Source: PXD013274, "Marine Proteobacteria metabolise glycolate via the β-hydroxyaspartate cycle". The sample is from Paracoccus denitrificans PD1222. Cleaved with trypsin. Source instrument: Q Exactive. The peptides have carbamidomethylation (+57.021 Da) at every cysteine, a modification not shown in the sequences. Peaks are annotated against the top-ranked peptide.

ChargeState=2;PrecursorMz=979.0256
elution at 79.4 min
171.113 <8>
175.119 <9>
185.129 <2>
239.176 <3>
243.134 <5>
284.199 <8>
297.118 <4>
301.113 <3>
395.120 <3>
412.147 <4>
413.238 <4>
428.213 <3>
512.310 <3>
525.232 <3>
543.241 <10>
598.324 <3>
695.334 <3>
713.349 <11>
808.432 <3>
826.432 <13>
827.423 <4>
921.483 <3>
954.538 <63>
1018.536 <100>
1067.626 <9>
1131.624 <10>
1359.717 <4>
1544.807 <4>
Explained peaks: y1 +R 175.119 | y8 921.483 | y9 +P 1018.536 | y10 +I 1131.624 | y12 +DL 1359.717 | y14 +GQ 1544.807 | b2 +AV 171.113 | b3 +I 284.199 | b4 +E 413.238 | b6 +GQ 598.324 | b7 +D 713.349 | b8 +L 826.432 | y9-CH4SO 954.538 | y10-CH4SO 1067.626 | b7-H2O 695.334 | b8-H2O 808.432 | int. IE 243.134 | int. GQD 301.113 | int. IEGQ 428.213
Interpretation: AVIEGQDLIPGQTVTLM[Oxidation]R, confident
Protein's organism: Paracoccus denitrificans | Neutral mass: 1956.037 Da | Stretches of unproven order: A1-V2, G5-Q6, G11-M17